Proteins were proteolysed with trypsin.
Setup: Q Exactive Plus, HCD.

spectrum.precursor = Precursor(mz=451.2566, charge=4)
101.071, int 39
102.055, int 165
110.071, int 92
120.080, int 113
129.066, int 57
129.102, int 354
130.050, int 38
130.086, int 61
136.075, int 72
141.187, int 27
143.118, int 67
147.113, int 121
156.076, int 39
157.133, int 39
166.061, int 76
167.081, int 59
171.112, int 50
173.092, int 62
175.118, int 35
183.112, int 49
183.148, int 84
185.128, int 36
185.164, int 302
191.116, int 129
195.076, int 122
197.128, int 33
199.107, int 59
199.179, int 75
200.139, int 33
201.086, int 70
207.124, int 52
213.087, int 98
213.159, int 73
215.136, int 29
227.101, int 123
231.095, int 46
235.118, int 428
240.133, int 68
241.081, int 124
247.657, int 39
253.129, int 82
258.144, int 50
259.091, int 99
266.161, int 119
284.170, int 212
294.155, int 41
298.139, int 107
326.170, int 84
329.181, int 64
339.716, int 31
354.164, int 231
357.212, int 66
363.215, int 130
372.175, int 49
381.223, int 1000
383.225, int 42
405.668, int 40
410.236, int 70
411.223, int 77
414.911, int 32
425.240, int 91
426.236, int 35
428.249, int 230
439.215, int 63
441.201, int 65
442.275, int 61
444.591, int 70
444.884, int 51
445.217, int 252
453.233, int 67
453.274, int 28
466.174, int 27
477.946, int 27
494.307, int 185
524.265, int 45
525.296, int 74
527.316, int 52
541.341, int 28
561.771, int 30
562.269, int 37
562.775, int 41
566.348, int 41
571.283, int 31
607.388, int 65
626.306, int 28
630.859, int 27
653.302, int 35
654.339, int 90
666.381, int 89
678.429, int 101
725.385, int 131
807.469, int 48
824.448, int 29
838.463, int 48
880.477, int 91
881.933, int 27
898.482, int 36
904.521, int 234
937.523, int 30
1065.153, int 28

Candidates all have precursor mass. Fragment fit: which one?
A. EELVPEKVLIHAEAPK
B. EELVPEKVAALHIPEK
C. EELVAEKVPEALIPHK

C, sequence EELVAEKVPEALIPHK. Totals of matched b and y ions: 6 for A, 6 for B and 18 for C.

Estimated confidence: very high, 99%
Peaks accounted for:
mz,ion
147.113,y1
284.170,y2
381.223,y3
191.116,y3²⁺
494.307,y4
247.657,y4²⁺
607.388,y5
678.429,y6
339.716,y6²⁺
807.469,y7
904.521,y8
566.348,y10²⁺
630.859,y11²⁺
666.381,y12²⁺
444.591,y12³⁺
259.091,b2
372.175,b3
898.482,b8
129.102,y1-H2O
130.086,y1-NH3
266.161,y2-H2O
363.215,y3-H2O
241.081,b2-H2O
354.164,b3-H2O
453.233,b4-H2O
524.265,b5-H2O
653.302,b6-H2O
880.477,b8-H2O
102.055,a1
231.095,a2
298.139,int PEA
326.170,int VPE
329.181,int AEK
357.212,int EKV
411.223,int PEAL
428.249,int VAEK
110.071,immonium H